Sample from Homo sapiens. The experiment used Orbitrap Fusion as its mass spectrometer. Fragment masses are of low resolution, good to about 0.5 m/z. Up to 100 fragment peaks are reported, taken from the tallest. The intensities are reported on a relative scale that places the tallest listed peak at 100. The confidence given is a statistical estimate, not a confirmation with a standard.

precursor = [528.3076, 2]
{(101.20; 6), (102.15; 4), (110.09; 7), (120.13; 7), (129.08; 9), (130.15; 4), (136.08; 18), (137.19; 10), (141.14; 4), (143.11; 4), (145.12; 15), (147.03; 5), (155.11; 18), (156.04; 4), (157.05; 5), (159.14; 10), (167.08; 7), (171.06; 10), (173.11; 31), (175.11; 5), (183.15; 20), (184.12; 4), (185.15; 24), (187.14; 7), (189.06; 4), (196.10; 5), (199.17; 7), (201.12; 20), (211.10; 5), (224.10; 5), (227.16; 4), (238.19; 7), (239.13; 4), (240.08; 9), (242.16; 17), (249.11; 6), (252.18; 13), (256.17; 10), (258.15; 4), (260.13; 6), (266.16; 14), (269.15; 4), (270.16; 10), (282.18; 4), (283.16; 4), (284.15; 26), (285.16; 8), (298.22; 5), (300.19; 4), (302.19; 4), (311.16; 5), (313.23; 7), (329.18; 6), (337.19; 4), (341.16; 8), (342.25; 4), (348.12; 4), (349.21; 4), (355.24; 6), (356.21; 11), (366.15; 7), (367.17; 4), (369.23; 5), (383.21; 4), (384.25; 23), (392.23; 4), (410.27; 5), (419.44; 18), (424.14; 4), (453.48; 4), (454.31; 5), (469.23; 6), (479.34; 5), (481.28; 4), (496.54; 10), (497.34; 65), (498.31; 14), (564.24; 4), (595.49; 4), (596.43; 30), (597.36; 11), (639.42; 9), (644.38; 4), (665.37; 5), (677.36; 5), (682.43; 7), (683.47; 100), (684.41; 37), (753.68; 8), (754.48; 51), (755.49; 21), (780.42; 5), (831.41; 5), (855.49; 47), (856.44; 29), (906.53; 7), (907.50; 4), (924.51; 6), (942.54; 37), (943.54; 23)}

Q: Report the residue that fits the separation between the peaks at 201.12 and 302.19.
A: Measured gap 101.07 versus residue mass 101.05: a match to threonine (T).

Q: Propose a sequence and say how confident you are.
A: LSTASVIQAR[Label:13C(6)15N(4)]
Certainty: very strong

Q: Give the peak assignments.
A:
173.11  a2
183.15  b2-H2O
185.15  y1
201.12  b2
238.19  y2-H2O
256.17  y2
284.15  b3-H2O
302.19  b3
355.24  b4-H2O
356.21  b4-NH3
384.25  y3
419.44  y8-H2O++
479.34  y4-H2O
497.34  y4
498.31  y4 M+1
596.43  y5
597.36  y5 M+1
644.38  a7
683.47  y6
684.41  y6 M+1
754.48  y7
755.49  y7 M+1
855.49  y8
856.44  y8 M+1
924.51  y9-H2O
942.54  y9
943.54  y9 M+1

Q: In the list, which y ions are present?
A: y1, y2, y3, y4, y5, y6, y7, y8 and y9.

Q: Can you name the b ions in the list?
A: b2 and b3.

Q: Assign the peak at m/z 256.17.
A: m/z 256.17 represents y2, namely the last 2 residues (AR), charge 1+.

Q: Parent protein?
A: Hypermethylated in cancer 2 protein (HIC2, Q96JB3), residues 165 to 174.